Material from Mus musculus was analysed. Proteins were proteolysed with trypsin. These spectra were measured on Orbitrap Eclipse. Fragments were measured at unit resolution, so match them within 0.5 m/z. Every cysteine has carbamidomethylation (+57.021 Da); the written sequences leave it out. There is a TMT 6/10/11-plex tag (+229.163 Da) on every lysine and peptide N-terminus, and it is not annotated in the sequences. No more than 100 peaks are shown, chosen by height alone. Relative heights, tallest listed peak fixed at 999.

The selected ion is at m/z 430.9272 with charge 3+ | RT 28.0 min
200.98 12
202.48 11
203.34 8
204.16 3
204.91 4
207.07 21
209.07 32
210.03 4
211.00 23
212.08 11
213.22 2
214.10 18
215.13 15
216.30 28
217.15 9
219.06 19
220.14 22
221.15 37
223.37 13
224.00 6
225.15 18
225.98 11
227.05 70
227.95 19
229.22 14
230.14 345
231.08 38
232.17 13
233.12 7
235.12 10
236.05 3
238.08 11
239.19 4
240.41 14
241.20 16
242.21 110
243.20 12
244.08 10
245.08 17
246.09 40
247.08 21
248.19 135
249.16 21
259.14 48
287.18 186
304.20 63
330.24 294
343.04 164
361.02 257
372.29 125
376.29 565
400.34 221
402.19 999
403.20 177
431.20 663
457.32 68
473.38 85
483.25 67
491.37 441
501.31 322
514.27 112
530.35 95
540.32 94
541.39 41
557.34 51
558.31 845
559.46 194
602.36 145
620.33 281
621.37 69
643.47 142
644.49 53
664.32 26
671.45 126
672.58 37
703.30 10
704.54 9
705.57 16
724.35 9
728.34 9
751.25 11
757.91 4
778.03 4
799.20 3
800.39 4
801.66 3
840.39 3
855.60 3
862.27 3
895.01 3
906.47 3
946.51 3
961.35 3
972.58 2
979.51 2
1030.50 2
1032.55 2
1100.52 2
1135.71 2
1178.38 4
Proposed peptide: GITGIEDK
Confidence: 99%
Competing matches: none found
Molecular formula: C51[13C]8H101N11[15N]2O18
Bond coverage: 7 of 7
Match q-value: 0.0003
Taxon: Mus musculus
Measured neutral mass: 1289.760 Da
Residues whose order the peaks leave open: none
Peak annotations:
- 558.31: b4
- 376.29: y1
- 491.37: y2
- 501.31: b3
- 620.33: y3
- 400.34: b2
- 559.46: b4 isotope
- 287.18: b1
- 602.36: y3-H2O
- 643.47: a5
- 671.45: b5
- 372.29: a2
- 530.35: a4
- 540.32: b4-H2O
- 473.38: a3 or y2-H2O
- 621.37: y3 isotope
- 483.25: b3-H2O
- 259.14: a1
- 541.39: b4-H2O isotope
- 246.09: y2^2+
- 672.58: b5 isotope